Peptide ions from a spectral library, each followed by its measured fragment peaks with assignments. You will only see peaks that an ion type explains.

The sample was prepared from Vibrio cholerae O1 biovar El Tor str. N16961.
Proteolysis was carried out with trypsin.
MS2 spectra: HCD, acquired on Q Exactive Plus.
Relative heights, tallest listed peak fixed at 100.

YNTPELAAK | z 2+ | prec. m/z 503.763
m_z 129.102, ab 10, label y1-H2O | m_z 130.086, ab 6, label y1-NH3 | m_z 136.075, ab 100, label Y immonium | m_z 147.112, ab 10, label y1
m_z 181.096, ab 4, label int TP-H2O | m_z 199.106, ab 3, label int TP | m_z 200.138, ab 1, label y2-H2O | m_z 216.097, ab 4, label int NT
m_z 218.149, ab 8, label y2 | m_z 227.101, ab 8, label int PE | m_z 250.118, ab 6, label a2 | m_z 261.086, ab 13, label b2-NH3
m_z 278.112, ab 36, label b2 | m_z 289.185, ab 11, label y3 | m_z 314.684, ab 5, label y6++ | m_z 340.184, ab 12, label int PEL
m_z 362.131, ab 1, label b3-NH3 | m_z 379.160, ab 5, label b3 | m_z 402.268, ab 14, label y4 | m_z 411.223, ab 9, label int PELA
m_z 413.226, ab 1, label y8-H2O++ | m_z 441.232, ab 3, label int TPEL | m_z 482.257, ab 5, label int PELAA | m_z 513.296, ab 1, label y5-H2O
m_z 531.314, ab 7, label y5 | m_z 610.351, ab 1, label y6-H2O | m_z 628.364, ab 53, label y6 | m_z 711.399, ab 2, label y7-H2O
m_z 729.411, ab 32, label y7 | m_z 825.444, ab 8, label y8-H2O | m_z 826.433, ab 8, label y8-NH3 | m_z 843.450, ab 14, label y8
Certainty: 0.99

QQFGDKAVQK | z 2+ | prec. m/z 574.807
m_z 101.071, ab 33, label a1 | m_z 120.080, ab 87, label F immonium | m_z 129.102, ab 100, label y1-H2O | m_z 130.086, ab 34, label y1-NH3
m_z 147.112, ab 65, label y1 | m_z 239.113, ab 34, label b2-H2O | m_z 240.097, ab 47, label b2-NH3 | m_z 257.123, ab 26, label b2
m_z 257.160, ab 27, label y2-H2O | m_z 258.144, ab 44, label y2-NH3 | m_z 275.170, ab 25, label y2 | m_z 320.123, ab 16, label int FGD
m_z 374.238, ab 14, label y3 | m_z 445.275, ab 17, label y4 | m_z 565.800, ab 66, label precursor-H2O++ | m_z 566.296, ab 80, label precursor-NH3++
m_z 745.419, ab 46, label y7 | m_z 758.344, ab 32, label b7-NH3 | m_z 856.430, ab 23, label b8-H2O | m_z 892.483, ab 73, label y8
Certainty: 0.99

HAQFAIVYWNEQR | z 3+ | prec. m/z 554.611
m_z 102.055, ab 14, label E immonium | m_z 110.071, ab 38, label H immonium | m_z 120.081, ab 82, label F immonium | m_z 136.075, ab 100, label Y immonium
m_z 159.091, ab 44, label W immonium | m_z 175.118, ab 32, label y1 | m_z 185.164, ab 7, label int IV-CO | m_z 209.103, ab 12, label b2
m_z 213.158, ab 9, label int IV | m_z 303.177, ab 36, label y2 | m_z 432.218, ab 9, label y3 | m_z 484.231, ab 25, label b4
m_z 529.232, ab 10, label y4-NH3 | m_z 546.262, ab 41, label y4 | m_z 668.349, ab 66, label b6 | m_z 732.338, ab 89, label y5
m_z 767.414, ab 37, label b7 | m_z 895.397, ab 79, label y6
Certainty: 0.99